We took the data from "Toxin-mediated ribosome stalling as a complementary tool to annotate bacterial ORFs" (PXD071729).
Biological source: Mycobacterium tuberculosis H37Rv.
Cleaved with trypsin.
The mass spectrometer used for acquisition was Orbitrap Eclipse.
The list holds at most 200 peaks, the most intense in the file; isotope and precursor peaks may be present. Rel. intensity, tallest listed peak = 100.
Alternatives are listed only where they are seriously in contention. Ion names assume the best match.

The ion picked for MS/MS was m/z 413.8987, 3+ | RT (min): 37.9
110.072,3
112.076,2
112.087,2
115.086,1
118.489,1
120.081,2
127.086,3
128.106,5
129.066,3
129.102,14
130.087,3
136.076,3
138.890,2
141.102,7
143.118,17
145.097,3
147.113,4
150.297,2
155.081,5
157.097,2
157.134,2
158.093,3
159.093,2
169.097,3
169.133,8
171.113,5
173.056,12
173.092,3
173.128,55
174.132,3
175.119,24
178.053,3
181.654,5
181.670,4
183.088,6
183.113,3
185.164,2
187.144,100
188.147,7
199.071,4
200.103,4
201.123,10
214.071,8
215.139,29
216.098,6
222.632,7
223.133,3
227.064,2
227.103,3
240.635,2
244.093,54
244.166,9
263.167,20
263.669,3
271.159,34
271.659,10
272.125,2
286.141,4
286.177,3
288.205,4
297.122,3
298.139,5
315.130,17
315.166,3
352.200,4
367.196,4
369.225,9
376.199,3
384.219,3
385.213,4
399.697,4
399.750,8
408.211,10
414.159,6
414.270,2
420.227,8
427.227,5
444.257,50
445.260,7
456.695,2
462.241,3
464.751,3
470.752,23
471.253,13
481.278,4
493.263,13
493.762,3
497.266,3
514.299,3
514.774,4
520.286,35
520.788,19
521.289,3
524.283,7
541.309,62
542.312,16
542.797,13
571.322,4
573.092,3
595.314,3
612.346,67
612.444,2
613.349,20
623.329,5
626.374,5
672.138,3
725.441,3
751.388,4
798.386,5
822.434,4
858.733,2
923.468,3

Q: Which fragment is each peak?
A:
112.087: imm. R-NH3
158.093: y1-NH3
173.128: a2
174.132: a2 isotope
175.119: y1
183.113: b2-H2O
201.123: b2
263.167: y4 2+
263.669: y4 2+ isotope
315.130: internal AQD
352.200: y3-NH3
369.225: y3
376.199: y6-NH3 2+
420.227: y7 2+
427.227: b8-H2O 2+
462.241: y8-NH3 2+
470.752: y8 2+
471.253: y8 2+ isotope
520.286: y9 2+
520.788: y9 2+ isotope
521.289: y9 2+ 2nd isotope
524.283: b10-H2O 2+
623.329: y5-NH3
751.388: y6-NH3
923.468: y8-NH3

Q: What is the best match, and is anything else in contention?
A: SLVTAQDRPPR
Posterior probability: 0.99
Apparently also in the isolation window: TLAPPTAR/2 at m/z 413.74, with b2 215.139, b3 286.177, y4 444.257, y5 541.309, y6 612.346